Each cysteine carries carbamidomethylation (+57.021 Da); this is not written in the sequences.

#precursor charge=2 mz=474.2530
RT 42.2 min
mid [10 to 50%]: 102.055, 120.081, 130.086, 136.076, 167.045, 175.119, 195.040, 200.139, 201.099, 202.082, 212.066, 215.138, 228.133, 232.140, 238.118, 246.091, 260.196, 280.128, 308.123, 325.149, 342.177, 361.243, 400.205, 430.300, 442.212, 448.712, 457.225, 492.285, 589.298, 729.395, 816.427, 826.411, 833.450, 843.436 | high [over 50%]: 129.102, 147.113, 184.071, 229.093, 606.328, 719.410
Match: NNLNMTLK, 99%
PTMs: none | Calculated mass: 946.4906 Da | Precursor error: +0.9 ppm | Share of listed intensity explained: 64% | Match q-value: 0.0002 | Observed mass: 946.491 Da
Labelled peaks:
mz,ion
129.102,y1-H2O
130.086,y1-NH3
147.113,y1
200.139,int(NL-CO)
201.099,a2
212.066,b2-NH3
215.138,int(TL)
228.133,int(NL)
229.093,b2
246.091,int(NM)
260.196,y2
325.149,b3-NH3
342.177,b3
361.243,y3
492.285,y4
589.298,y5-NH3
606.328,y5
719.410,y6
816.427,y7-NH3
833.450,y7

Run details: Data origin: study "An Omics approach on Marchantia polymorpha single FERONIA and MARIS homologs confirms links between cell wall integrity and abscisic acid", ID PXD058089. Material from Marchantia polymorpha was analysed. Experimental condition: run type: fraction series; material: thallus with rhizoids; pooled conditions: Tak-1, Tak-2, Mpfer-1, Mpmri-1; extract: strong cation exchange fractionation; fraction: SCX fraction 6. The protease used was trypsin. The mass spectrometer used was Q Exactive Plus, with HCD as the fragmentation method.